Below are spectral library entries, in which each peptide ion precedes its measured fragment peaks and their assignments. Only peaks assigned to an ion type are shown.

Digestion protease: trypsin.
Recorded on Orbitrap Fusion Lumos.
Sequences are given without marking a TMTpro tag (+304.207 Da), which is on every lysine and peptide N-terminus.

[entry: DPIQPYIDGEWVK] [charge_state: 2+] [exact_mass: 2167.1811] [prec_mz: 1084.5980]
mass, norm. int., Ion
305.215, 85, cleaved tag
420.240, 1000, b1
451.319, 410, y1
550.387, 178, y2
630.376, 243, b3
730.440, 105, a4
736.464, 189, y3
758.435, 384, b4
855.490, 67, b5
865.509, 76, y4
922.530, 290, y5
1037.560, 115, y6
1131.630, 83, b7
1410.762, 180, y9
$$$$
Probability correct: 99%